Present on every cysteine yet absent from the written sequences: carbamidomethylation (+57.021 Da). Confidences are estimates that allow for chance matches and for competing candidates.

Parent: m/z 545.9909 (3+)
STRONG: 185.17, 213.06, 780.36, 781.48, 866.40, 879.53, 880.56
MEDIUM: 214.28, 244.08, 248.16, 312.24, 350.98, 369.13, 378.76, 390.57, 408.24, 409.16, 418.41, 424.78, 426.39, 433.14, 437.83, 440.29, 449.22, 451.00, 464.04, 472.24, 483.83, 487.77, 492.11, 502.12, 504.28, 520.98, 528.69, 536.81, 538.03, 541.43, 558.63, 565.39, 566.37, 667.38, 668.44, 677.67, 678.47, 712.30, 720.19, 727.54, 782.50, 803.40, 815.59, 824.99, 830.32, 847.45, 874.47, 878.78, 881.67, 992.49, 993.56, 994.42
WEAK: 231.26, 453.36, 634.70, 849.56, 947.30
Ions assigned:
- 492.11: y4
- 879.53: y8
- 440.29: y8++
- 312.24: b3 +LTP
Putative IDs: {"LTPLGKFSTAKFAVR": 0.35, "something unlisted": 0.65}

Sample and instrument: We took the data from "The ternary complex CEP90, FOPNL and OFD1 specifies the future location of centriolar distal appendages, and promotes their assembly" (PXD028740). Taxonomy: Homo sapiens. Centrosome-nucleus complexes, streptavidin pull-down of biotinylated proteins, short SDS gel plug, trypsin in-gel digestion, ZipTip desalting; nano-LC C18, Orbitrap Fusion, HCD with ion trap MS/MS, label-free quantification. Sample conditions: strain: HEK293 Flp-In T-REx; material: centrosome-nucleus complexes; extract: streptavidin pull-down (BioID). Peptides were generated by digestion with trypsin. Measured on Orbitrap Fusion (CID). Low-resolution MS/MS; allow 0.5 m/z on fragment masses.